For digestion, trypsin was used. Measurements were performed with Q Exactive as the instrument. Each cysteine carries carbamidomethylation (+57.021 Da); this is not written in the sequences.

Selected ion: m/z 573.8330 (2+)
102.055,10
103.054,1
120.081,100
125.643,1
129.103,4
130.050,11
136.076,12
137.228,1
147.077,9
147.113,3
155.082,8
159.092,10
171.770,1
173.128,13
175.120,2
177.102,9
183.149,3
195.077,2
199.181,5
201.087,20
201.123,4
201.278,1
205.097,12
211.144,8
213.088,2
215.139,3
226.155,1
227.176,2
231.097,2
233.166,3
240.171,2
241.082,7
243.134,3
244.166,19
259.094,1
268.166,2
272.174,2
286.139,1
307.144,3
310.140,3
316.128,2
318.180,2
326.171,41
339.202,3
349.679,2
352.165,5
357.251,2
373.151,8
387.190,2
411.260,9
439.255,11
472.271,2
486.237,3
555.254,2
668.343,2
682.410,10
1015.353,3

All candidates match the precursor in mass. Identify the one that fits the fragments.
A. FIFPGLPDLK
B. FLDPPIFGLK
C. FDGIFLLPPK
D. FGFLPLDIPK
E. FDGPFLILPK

Option D.

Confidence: high
Explained peaks: 120.081 F immonium; 326.171 int(PLD); 244.166 y2; 205.097 b2; 439.255 int(LPLD); 682.410 y6; 177.102 a2; 352.165 b3; 129.103 y1-H2O; 147.113 y1; 357.251 y3; 318.180 int(GFL); 472.271 y4; 226.155 y2-H2O